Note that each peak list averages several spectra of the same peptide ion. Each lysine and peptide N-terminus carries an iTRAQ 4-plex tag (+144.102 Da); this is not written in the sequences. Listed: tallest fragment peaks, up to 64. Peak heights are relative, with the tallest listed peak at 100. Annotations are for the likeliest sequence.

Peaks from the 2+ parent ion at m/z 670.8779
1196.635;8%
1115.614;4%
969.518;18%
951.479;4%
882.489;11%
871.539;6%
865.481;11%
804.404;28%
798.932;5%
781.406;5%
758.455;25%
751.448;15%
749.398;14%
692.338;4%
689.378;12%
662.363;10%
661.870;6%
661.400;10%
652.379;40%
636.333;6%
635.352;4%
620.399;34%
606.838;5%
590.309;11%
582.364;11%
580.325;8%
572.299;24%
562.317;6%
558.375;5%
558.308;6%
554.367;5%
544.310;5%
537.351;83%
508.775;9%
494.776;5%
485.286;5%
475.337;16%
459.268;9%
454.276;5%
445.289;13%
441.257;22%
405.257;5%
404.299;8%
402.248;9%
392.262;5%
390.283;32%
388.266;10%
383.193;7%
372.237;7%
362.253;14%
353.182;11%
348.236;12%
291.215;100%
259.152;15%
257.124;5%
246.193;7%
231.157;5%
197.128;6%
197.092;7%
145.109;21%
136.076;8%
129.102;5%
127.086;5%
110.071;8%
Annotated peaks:
291.215	y1
390.283	y2
537.351	y3
652.379	y4
751.448	y5
882.489	y6
969.518	y7
259.152	b1
372.237	b2
459.268	b3
590.309	b4
689.378	b5
804.404	b6
951.479	b7
635.352	y4-NH3
441.257	b3-H2O
572.299	b4-H2O
231.157	a1
562.317	a4
661.870	p-H2O++
662.363	p-NH3++
145.109	cleaved tag
First choice: NLSMVDFVK
Reliability: 99%
Competing matches: n/a
Formula: C55[13C]6H101N13[15N]2O16S; Intensity explained: 57%; Stretches of unproven order: none

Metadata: Sample origin: Plasmodium falciparum. The technique used to fragment the peptides was HCD.